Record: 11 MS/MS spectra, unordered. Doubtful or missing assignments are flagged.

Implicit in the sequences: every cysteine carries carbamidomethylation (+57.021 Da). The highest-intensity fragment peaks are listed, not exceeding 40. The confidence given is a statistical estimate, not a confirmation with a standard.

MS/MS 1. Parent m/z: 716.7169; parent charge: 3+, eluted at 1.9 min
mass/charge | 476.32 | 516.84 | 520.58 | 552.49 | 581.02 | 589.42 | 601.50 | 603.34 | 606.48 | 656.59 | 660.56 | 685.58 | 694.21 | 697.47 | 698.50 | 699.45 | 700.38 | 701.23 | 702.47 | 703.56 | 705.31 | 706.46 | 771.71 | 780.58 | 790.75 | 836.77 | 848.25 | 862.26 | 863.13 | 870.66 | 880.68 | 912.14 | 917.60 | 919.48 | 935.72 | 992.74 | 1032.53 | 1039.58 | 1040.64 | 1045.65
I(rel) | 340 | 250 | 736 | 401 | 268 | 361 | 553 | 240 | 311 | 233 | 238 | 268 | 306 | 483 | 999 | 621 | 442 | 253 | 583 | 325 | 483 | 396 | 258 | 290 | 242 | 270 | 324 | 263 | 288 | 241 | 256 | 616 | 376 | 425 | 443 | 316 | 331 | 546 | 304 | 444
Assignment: LFDTELEAIAGANTLLESIK (0.99)
Assigned peaks: 476.32 y4 | 589.42 y5 | 702.47 y6 | 917.60 y8 | 1045.65 y10 | 836.77 y16²⁺ | 919.48 b8 | 1032.53 b9 | 516.84 b9²⁺ | 552.49 b10²⁺ | 581.02 b11²⁺ | 780.58 b15²⁺ | 992.74 b19-H2O²⁺ | 771.71 b15-H2O²⁺ or y15²⁺ | 703.56 y6 13C

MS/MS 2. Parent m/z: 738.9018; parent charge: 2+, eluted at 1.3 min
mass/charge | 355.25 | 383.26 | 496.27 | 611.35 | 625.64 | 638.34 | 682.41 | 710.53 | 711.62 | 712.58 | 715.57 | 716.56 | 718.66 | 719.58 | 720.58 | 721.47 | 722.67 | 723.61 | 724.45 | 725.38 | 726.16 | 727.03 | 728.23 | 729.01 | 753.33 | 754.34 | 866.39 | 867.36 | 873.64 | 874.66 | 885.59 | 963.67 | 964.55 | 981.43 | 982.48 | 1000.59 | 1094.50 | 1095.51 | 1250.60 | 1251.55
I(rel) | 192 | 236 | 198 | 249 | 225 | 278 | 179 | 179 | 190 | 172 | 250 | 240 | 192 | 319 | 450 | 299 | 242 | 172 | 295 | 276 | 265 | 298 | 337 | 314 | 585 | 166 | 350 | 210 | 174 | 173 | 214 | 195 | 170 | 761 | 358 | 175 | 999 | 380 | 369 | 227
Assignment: IIGVLDIDSTAFGR (0.99)
Assigned peaks: 638.34 y6 | 753.33 y7 | 866.39 y8 | 981.43 y9 | 1094.50 y10 | 1250.60 y12 | 682.41 y13²⁺ | 383.26 b4 | 496.27 b5 | 611.35 b6 | 724.45 b7 | 355.25 a4 | 754.34 y7 13C | 867.36 y8 13C | 982.48 y9 13C | 1095.51 y10 13C | 1251.55 y12 13C

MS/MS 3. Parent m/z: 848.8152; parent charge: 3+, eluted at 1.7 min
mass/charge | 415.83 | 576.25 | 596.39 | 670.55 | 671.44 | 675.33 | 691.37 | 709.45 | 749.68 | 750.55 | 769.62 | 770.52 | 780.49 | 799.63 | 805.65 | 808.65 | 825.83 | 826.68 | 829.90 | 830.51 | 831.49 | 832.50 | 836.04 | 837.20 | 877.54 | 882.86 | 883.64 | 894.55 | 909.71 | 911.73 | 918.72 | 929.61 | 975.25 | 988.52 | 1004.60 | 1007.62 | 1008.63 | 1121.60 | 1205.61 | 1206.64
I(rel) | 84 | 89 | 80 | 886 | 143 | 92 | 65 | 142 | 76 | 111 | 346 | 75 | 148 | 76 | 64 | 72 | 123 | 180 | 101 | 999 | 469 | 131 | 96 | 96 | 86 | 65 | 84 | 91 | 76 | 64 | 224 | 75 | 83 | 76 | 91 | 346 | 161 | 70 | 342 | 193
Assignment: AGLLLQLANLPTPPESVPINM(ox)LVK (0.90)
Assigned peaks: 830.51 y7 | 415.83 y7²⁺ | 929.61 y8 | 670.55 y12²⁺ | 769.62 y14²⁺ | 825.83 y15²⁺ | 882.86 y16²⁺ | 918.72 y17²⁺ | 975.25 y18²⁺ | 596.39 b6 | 709.45 b7 | 780.49 b8 | 894.55 b9 | 1007.62 b10 | 1205.61 b12 | 808.65 b16²⁺ | 909.71 y17-H2O²⁺ | 877.54 b9-NH3 | 799.63 b16-H2O²⁺ | 831.49 y7 13C | 1008.63 b10 13C | 1206.64 b12 13C

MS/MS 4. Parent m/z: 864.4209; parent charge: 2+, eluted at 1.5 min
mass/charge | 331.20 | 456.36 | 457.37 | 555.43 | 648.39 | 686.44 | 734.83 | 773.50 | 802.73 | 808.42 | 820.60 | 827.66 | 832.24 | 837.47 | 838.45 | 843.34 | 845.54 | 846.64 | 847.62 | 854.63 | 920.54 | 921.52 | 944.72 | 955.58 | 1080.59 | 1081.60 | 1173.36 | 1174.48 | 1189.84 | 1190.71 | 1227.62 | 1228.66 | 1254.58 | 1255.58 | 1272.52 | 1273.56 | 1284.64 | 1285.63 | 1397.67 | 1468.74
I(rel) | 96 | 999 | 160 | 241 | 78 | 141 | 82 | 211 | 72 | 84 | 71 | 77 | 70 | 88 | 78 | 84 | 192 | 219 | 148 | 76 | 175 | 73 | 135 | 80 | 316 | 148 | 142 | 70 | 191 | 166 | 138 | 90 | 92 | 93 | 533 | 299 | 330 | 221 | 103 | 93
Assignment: MQALGFCFSMVPAIR (0.99)
Assigned peaks: 456.36 y4 | 555.43 y5 | 686.44 y6 | 773.50 y7 | 920.54 y8 | 1080.59 y9 | 1227.62 y10 | 1284.64 y11 | 1397.67 y12 | 1468.74 y13 | 734.83 y13²⁺ | 331.20 b3 | 648.39 b6 | 808.42 b7 | 955.58 b8 | 1272.52 b11 | 1254.58 b11-H2O | 1255.58 b11-NH3 | 457.37 y4 13C | 921.52 y8 13C | 1081.60 y9 13C | 1228.66 y10 13C | 1273.56 b11 13C | 1285.63 y11 13C

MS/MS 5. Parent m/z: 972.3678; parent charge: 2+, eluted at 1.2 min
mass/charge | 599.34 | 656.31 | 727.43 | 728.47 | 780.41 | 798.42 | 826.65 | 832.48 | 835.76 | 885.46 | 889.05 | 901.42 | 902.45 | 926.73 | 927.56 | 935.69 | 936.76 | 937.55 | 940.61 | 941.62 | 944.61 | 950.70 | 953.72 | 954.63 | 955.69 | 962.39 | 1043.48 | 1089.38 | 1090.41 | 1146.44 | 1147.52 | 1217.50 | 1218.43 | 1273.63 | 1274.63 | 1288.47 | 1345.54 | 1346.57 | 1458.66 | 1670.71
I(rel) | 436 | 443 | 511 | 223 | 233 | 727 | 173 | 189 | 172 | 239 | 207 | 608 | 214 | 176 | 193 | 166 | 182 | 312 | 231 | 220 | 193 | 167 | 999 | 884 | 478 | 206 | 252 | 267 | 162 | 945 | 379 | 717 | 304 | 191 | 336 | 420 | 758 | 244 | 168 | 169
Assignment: SDAPDLGAAGGMGGMGGM(ox)GGMM (0.50); alternatively SDAPDLGAAGGMGGM(ox)GGMGGMM (0.30); alternatively SDAPDLGAAGGMGGMGGMGGM(ox)M (0.10)
Too few site-determining ions to place the modification firmly.
Assigned peaks under the best match: 901.42 y10 | 1089.38 y12 | 1146.44 y13 | 1217.50 y14 | 1288.47 y15 | 1345.54 y16 | 1458.66 y17 | 1670.71 y19 | 727.43 b8 | 798.42 b9 | 1043.48 b12 | 780.41 b9-H2O | 599.34 b6 or y6 | 656.31 y7 or b7 | 728.47 b8 13C | 902.45 y10 13C | 1090.41 y12 13C | 1147.52 y13 13C | 1218.43 y14 13C | 1346.57 y16 13C

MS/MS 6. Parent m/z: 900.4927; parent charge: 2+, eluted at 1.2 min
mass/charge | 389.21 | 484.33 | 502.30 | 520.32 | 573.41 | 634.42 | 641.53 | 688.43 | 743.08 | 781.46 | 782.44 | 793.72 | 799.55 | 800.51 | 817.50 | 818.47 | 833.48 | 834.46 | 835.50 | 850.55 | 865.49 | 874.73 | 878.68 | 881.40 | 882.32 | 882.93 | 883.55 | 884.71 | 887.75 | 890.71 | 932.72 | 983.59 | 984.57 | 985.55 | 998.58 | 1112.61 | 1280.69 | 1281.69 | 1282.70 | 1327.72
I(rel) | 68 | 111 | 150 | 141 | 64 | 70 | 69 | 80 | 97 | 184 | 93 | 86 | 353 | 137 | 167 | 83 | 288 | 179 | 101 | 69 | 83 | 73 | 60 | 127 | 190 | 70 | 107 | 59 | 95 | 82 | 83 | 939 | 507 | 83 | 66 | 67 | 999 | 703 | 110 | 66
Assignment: ITFSAPTVPVVNNVDVK (0.90)
Assigned peaks: 688.43 y6 | 983.59 y9 | 1280.69 y12 | 793.72 y15²⁺ | 520.32 b5 | 817.50 b8 | 1112.61 b11 | 502.30 b5-H2O | 799.55 b8-H2O | 800.51 b8-H2O 13C | 818.47 b8 13C | 984.57 y9 13C | 1281.69 y12 13C

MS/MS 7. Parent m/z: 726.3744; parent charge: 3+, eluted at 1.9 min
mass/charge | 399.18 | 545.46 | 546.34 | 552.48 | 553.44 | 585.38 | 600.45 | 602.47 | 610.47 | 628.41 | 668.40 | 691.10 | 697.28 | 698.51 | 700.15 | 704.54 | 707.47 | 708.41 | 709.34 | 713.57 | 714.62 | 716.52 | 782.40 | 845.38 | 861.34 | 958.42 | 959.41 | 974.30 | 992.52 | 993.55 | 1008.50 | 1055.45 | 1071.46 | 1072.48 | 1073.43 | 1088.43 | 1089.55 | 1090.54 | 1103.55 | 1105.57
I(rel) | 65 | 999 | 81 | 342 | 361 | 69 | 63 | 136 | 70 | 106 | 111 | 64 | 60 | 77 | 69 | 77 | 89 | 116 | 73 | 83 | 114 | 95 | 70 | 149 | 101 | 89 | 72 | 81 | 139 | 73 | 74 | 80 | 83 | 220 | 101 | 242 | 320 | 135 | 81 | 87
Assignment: LGVEEGM(ox)ELNPPIFDLFLK (0.90)
Assigned peaks: 782.40 y6 | 992.52 y8 | 1089.55 y9 | 545.46 y9²⁺ | 602.47 y10²⁺ | 399.18 b4 | 585.38 b6 | 861.34 b8 | 974.30 b9 | 1088.43 b10 | 698.51 b13²⁺ | 1071.46 b10-NH3 | 993.55 y8 13C | 1090.54 y9 13C

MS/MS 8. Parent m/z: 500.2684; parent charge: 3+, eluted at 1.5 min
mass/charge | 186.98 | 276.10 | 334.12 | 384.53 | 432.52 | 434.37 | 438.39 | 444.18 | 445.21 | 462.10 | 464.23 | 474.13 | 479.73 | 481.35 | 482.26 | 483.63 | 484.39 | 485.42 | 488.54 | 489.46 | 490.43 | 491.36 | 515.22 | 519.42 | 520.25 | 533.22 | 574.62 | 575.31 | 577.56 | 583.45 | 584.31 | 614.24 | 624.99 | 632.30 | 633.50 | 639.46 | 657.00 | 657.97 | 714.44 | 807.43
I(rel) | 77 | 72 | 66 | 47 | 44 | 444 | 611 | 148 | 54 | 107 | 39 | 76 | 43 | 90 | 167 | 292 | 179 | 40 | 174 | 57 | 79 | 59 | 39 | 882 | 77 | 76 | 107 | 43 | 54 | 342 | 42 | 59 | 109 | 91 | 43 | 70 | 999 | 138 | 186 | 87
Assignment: ADFQAVVEHLLTR (0.99)
Assigned peaks: 276.10 y2 | 639.46 y5 | 434.37 y7²⁺ | 483.63 y8²⁺ | 519.42 y9²⁺ | 583.45 y10²⁺ | 657.00 y11²⁺ | 438.39 y11³⁺ | 714.44 y12²⁺ | 186.98 b2 | 334.12 b3 | 462.10 b4 | 533.22 b5 | 632.30 b6 | 444.18 b4-H2O | 515.22 b5-H2O | 614.24 b6-H2O

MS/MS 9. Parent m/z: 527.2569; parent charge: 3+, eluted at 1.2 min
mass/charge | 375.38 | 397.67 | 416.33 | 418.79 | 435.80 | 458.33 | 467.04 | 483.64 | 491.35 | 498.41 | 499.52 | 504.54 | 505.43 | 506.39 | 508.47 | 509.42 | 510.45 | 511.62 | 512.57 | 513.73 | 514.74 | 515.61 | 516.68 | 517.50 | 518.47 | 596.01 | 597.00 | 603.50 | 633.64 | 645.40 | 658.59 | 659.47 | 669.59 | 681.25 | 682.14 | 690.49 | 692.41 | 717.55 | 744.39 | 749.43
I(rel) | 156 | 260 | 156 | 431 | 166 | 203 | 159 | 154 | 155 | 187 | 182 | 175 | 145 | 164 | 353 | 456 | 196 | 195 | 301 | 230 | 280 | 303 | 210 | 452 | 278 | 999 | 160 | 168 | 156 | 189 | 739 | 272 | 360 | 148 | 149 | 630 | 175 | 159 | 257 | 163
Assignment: TVWEEVSGGLDIM(ox)K (0.99)
Assigned peaks: 692.41 y6 | 749.43 y7 | 375.38 y7²⁺ | 418.79 y8²⁺ | 690.49 y12²⁺ | 645.40 b5 | 744.39 b6 | 416.33 b7²⁺ | 717.55 b13²⁺

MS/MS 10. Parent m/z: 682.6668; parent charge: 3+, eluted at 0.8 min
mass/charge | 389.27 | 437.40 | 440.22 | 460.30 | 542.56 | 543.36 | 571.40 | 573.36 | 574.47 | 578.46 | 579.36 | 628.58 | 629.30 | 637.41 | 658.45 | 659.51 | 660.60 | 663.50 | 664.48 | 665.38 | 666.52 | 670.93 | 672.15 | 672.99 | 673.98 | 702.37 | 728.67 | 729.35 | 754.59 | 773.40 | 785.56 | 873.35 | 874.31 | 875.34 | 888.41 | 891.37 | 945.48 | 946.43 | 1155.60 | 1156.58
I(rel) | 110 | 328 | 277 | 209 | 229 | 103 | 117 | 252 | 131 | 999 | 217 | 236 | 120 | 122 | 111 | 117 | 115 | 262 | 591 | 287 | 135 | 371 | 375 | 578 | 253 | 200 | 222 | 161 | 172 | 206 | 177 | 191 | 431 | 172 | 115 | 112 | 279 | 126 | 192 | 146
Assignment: QGTHDSHGAPLGDAEIALTR (0.90)
Assigned peaks: 389.27 y3 | 460.30 y4 | 573.36 y5 | 702.37 y6 | 773.40 y7 | 888.41 y8 | 945.48 y9 | 1155.60 y11 | 578.46 y11²⁺ | 754.59 y15²⁺ | 891.37 b9 | 637.41 b13²⁺ | 672.99 b14²⁺ | 873.35 b9-H2O | 874.31 b9-NH3 | 875.34 b9-NH3 13C | 946.43 y9 13C | 1156.58 y11 13C

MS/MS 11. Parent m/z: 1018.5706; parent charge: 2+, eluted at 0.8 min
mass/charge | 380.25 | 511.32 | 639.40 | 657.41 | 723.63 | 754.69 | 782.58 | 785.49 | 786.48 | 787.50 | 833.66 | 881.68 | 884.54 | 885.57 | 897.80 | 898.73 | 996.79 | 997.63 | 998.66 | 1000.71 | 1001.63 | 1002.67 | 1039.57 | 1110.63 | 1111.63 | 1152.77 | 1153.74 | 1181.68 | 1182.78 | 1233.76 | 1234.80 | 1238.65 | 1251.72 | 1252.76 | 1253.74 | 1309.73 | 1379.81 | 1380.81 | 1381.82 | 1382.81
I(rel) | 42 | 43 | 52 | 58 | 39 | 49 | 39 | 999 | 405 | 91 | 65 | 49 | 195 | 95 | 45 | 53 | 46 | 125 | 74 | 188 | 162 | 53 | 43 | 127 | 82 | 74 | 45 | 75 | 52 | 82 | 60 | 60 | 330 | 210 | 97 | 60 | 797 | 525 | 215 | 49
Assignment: LQEGTKPTALLVPQQGVTR (0.99)
Assigned peaks: 785.49 y7 | 884.54 y8 | 997.63 y9 | 1110.63 y10 | 1181.68 y11 | 1379.81 y13 | 754.69 y14²⁺ | 833.66 y16²⁺ | 657.41 b6 | 1039.57 b10 | 1152.77 b11 | 1251.72 b12 | 511.32 b5-H2O | 639.40 b6-H2O | 1233.76 b12-H2O | 786.48 y7 13C | 885.57 y8 13C | 998.66 y9 13C | 1111.63 y10 13C | 1153.74 b11 13C | 1182.78 y11 13C | 1252.76 b12 13C | 1380.81 y13 13C

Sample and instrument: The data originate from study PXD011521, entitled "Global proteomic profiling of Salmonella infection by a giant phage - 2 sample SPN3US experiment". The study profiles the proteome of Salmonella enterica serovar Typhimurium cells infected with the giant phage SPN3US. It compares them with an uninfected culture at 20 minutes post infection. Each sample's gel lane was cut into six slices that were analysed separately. Cells pelleted and boiled in SDS buffer; SDS-PAGE with six gel slices per lane; TCEP reduction, iodoacetamide alkylation, trypsin digestion; label-free HPLC-ESI-MS/MS on an LTQ Orbitrap Velos Pro. Peptides were generated by digestion with trypsin. Data were collected on LTQ Orbitrap Velos. Fragment tolerance: 0.5 m/z.